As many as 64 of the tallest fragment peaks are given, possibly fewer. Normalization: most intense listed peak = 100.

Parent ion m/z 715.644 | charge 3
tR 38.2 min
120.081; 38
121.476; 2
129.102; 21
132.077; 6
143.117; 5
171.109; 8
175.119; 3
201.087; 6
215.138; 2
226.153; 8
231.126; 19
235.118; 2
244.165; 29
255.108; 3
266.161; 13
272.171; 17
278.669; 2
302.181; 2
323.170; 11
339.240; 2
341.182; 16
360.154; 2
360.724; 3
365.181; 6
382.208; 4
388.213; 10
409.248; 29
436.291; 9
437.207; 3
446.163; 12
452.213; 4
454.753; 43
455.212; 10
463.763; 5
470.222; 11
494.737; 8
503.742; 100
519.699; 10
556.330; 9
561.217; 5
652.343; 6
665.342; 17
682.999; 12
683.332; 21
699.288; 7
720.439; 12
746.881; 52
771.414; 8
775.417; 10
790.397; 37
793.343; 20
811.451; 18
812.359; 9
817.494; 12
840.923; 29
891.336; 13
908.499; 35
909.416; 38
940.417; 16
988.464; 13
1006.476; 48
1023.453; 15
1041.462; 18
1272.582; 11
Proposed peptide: KHS[+79.9663]EEAEFTPPLKC[+57.0215]S[+79.9663]PK
Confidence: 0.99
Matched intensity: 56% | Bonds covered: 8 of 16 | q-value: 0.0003 | From protein: DNA-directed RNA polymerase I subunit RPA43 (POLR1F, Q3B726) | Observed mass: 2143.910 Da | Stretches of unproven order: K1-H2, S3-E7, K13-S15, P16-K17
Labelled peaks: y8^2 at 503.742, y8 at 1006.476, y8-H3PO4^2 at 454.753, y7 at 909.416, Imm-F at 120.081, y8-H3PO4 at 908.499, y2 at 244.165, y1-H2O at 129.102, b7-H3PO4 at 793.343, y7-H3PO4 at 811.451, b9-H3PO4 at 1041.462, b8-H3PO4 at 940.417, b2 at 266.161, y8-H2O at 988.464, b7 at 891.336, b7^2 at 446.163, y7^2 at 455.212, b8^2 at 519.699, internal PPLK at 436.291, y6 at 812.359, y8-H2O^2 at 494.737, y2-H2O at 226.153, y5 at 699.288, internal EA at 201.087, b9-H2O^2 at 561.217, internal PLK at 339.240

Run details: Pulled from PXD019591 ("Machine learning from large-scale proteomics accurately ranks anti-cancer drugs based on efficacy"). Taxonomy: Homo sapiens. The sample: material: cancer cell line. enzyme=trypsin. Run on Q Exactive Plus.